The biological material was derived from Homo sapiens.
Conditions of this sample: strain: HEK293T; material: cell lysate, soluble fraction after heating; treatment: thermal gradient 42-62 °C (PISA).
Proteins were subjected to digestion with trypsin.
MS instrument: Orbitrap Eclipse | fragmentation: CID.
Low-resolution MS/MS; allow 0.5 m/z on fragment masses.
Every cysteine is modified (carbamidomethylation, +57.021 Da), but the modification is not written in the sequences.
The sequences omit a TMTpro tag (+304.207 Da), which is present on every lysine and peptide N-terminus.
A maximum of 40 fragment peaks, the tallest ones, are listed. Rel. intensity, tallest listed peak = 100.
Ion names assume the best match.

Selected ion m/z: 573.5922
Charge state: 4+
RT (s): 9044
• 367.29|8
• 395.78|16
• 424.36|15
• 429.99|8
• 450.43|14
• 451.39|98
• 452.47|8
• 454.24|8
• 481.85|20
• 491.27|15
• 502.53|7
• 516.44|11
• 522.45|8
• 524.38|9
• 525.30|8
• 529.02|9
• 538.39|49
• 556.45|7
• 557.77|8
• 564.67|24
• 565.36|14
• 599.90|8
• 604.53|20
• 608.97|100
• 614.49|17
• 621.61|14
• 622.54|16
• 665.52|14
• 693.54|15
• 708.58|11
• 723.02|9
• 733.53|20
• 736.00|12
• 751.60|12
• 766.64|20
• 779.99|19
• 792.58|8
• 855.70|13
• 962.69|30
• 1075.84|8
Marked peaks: 451.39 [y(1)], 452.47 [y(1) isotope], 491.27 [b(2)], 538.39 [b(8)(2+)], 564.67 [y(2)], 604.53 [b(3)], 608.97 [y(9)(2+)], 621.61 [y(3)], 665.52 [y(10)(2+)], 708.58 [y(4)], 723.02 [y(11)(2+)], 733.53 [b(4)], 736.00 [b(12)(2+)], 751.60 [y(12)(2+)], 779.99 [y(13)(2+)], 792.58 [b(13)(2+)], 855.70 [b(15)-18(2+)], 962.69 [b(7)], 1075.84 [b(8)]
Peptide candidates:
* SVLEGGDIPLQGLSGLK (99%)
Chemical formula: C90[13C]14H177N21[15N]4O31; Error: +0.2 ppm; Protein: Sorbin and SH3 domain-containing protein 1 (SORBS1, Q9BX66); Protein positions: 684-700; Taxon: Homo sapiens; Residues whose order the peaks leave open: S1-V2, P9-G12